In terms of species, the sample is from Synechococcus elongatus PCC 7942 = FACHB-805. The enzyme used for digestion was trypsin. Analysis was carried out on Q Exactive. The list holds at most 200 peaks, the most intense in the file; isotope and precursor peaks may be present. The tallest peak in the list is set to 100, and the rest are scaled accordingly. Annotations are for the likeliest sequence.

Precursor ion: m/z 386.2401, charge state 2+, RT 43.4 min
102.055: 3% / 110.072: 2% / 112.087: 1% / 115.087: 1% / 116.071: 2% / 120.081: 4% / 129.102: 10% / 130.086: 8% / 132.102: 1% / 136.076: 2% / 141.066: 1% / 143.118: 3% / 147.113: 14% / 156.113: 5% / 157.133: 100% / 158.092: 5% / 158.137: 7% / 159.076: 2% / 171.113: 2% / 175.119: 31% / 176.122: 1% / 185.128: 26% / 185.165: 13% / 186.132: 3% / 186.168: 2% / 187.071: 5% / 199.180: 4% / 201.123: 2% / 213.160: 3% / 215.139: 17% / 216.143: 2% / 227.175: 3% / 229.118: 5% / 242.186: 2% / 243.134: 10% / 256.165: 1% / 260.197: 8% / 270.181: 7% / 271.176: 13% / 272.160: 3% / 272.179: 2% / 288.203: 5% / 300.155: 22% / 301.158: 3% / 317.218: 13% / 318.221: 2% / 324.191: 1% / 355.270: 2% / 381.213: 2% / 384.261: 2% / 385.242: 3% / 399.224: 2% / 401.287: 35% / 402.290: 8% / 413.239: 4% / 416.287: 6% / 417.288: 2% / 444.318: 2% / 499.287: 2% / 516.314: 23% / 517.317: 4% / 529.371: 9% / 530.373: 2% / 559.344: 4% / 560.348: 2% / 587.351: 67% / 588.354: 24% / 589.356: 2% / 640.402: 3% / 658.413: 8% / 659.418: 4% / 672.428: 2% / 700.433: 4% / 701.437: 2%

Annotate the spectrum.
immonium R-NH3 = 112.087, a_2 = 157.133, y_1-NH3 = 158.092, a_2 M+1 = 158.137, AD-CO internal = 159.076, y_1 = 175.119, y_1 M+1 = 176.122, b_2 = 185.128, b_2 M+1 = 186.132, AD internal = 187.071, II-CO internal = 199.180, DI-CO internal = 201.123, II internal = 227.175, DI internal = 229.118, b_3 = 256.165, y_2-NH3 = 271.176, y_2-NH3 M+1 = 272.179, y_2 = 288.203, LAD internal = 300.155, LAD internal M+1 = 301.158, y_3-NH3 = 384.261, y_3 = 401.287, y_3 M+1 = 402.290, LADI internal = 413.239, y_4-NH3 = 499.287, y_4 = 516.314, y_4 M+1 = 517.317, y_5 = 587.351, y_5 M+1 = 588.354, y_5 M+2 = 589.356, y_6 = 700.433, y_6 M+1 = 701.437

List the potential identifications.
1. ALADIIR | 99%

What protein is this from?
Large ribosomal subunit protein uL23 (rplW, Q31L09), residues 8 to 14.